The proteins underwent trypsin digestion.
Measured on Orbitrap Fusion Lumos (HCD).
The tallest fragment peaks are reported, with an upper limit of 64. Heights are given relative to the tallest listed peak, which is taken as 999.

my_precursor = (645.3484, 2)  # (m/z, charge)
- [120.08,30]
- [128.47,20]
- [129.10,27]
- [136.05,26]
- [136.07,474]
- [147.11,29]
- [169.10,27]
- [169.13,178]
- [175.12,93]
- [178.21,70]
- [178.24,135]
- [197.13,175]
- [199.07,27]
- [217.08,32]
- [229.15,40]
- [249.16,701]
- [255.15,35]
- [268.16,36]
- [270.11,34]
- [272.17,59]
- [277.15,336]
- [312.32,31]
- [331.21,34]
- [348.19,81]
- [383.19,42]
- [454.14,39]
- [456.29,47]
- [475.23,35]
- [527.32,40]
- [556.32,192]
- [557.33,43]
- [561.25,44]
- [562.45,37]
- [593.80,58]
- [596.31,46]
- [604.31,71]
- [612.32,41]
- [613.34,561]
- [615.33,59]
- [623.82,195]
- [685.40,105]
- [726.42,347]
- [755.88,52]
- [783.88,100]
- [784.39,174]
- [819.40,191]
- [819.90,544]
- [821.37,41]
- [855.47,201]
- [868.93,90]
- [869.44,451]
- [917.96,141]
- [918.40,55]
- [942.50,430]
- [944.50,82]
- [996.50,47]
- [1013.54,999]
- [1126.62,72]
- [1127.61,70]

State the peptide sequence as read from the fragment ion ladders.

The uncharged mass of the precursor at m/z 645.3484 (2+) is 1288.682 Da.

The y-ion series, read from the C-terminus, with a start of 19.018 (water plus a proton):
y1 175.12: +156.10 = R
y(n) 331.21: +156.09 = perhaps R, or G + V (order unknown)
y(n) 556.32: +225.11 = perhaps P + Q (order unknown)
y(n) 613.34: +57.02 = G
y(n) 726.42: +113.08 = L/I
y(n) 855.47: +129.05 = E
y(n) 942.50: +87.03 = S
y(n) 1013.54: +71.04 = A
y(n) 1126.62: +113.08 = L/I
Gap from the last y ion to MH+: 163.07 = Y

b series, N-terminal residue first, counted from a proton (1.007):
b2 277.15: +276.14 = perhaps L/I + Y (order unknown)
b3 348.19: +71.04 = A

What the steps support is YLASELG<225.11><156.09>R; they leave the rest open. Mass does not tell L from I, so L stands for either.

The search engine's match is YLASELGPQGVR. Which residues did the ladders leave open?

The gap of 225.11 is PQ, calculated 225.111.
The gap of 156.09 is GV, calculated 156.090.
The peptide's calculated mass is 1288.678 Da.

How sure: confident
Fragment ions:
m/z 175.12: y(1)
m/z 331.21: y(3)
m/z 556.32: y(5)
m/z 613.34: y(6)
m/z 726.42: y(7)
m/z 855.47: y(8)
m/z 942.50: y(9)
m/z 1013.54: y(10)
m/z 1126.62: y(11)
m/z 277.15: b(2)
m/z 348.19: b(3)
m/z 596.31: y(6)-NH3
m/z 996.50: y(10)-NH3
m/z 249.16: a(2)
m/z 217.08: SE internal
m/z 268.16: LGP internal
m/z 136.07: imm. Y